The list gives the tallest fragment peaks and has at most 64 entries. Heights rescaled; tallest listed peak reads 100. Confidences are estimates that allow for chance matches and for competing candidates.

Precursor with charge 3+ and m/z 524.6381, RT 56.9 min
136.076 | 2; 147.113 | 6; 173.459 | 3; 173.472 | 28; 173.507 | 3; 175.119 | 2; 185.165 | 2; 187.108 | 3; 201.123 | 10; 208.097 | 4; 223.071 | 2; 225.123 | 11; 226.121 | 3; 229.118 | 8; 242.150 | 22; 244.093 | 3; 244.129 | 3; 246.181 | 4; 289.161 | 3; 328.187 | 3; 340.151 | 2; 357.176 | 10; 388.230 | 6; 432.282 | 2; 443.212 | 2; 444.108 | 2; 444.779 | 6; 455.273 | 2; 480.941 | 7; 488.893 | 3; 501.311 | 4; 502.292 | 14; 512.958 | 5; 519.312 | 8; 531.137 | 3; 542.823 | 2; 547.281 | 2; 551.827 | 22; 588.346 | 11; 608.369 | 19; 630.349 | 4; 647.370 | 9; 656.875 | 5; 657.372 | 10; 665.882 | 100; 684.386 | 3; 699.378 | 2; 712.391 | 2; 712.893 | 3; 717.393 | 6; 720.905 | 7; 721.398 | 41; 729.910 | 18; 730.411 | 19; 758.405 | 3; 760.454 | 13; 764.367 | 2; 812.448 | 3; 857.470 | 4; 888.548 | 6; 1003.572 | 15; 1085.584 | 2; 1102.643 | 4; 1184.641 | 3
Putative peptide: LQDLVDKLQSK[Carboxymethyl]VK (prob. 75%)
Labelled peaks: 147.113 y1 | 201.123 int DL-CO | 225.123 b2-NH3 | 229.118 int DL | 242.150 b2 | 244.093 int QD | 244.129 int DK | 246.181 y2 | 328.187 int DLV | 340.151 b3-NH3 | 357.176 b3 | 432.282 y3 | 443.212 int DLVD | 444.779 y7++ | 502.292 y8++ | 519.312 y4 | 542.823 y9-H2O++ | 551.827 y9++ | 608.369 y10++ | 630.349 y5-NH3 | 647.370 y5 | 656.875 y11-H2O++ | 657.372 y11-NH3++ | 665.882 y11++ | 720.905 y12-H2O++ | 721.398 y12-NH3++ | 729.910 y12++ | 730.411 y12++ M+1 | 760.454 y6 | 812.448 b7 | 888.548 y7 | 1003.572 y8 | 1102.643 y9

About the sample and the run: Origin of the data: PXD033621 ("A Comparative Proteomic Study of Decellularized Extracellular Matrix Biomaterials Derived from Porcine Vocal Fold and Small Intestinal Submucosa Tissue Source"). Species sampled: Sus scrofa. Sample details: material: vocal fold; treatment: native (not decellularized). Digestion was done with trypsin. The measurements were made on Orbitrap Fusion.